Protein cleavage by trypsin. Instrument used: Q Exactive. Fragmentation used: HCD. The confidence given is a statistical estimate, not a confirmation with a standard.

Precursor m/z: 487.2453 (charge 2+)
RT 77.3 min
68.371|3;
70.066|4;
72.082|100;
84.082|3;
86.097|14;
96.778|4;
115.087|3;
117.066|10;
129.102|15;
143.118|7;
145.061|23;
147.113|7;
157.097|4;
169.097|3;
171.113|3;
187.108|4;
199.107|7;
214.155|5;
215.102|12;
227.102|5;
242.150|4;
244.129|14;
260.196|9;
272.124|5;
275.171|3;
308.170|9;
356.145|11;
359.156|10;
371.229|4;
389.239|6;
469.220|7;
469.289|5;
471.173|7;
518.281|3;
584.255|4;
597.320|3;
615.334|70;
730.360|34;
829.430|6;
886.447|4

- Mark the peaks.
  147.11 is y(1) +K; 260.20 is y(2) +L; 389.24 is y(3) +E; 518.28 is y(4) +E; 615.33 is y(5) +P; 308.17 is y(5)++; 730.36 is y(6) +D; 829.43 is y(7) +V; 886.45 is y(8) +G; 145.06 is b(2) +SG; 244.13 is b(3) +V; 359.16 is b(4) +D; 129.10 is y(1)-H2O; 371.23 is y(3)-H2O; 597.32 is y(5)-H2O; 117.07 is a(2); 157.10 is internal-GV; 187.11 is internal-VD-CO; 199.11 is internal-PE-CO; 215.10 is internal-VD; 227.10 is internal-PE; 272.12 is internal-GVD; 356.15 is internal-PEE; 471.17 is internal-DPEE; 70.07 is immonium P; 72.08 is immonium V; 84.08 is immonium K-NH3; 86.10 is immonium L/I

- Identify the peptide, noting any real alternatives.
  1. SGVDPEELK - 0.99

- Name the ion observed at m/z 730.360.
  The identity of the m/z 730.360 peak is y(6): the last 6 residues (DPEELK), charge 1+.

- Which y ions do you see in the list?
  y1, y2, y3, y4, y5, y6, y7 and y8.

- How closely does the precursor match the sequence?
  We calculate m/z 487.2455, so the error is -0.4 ppm.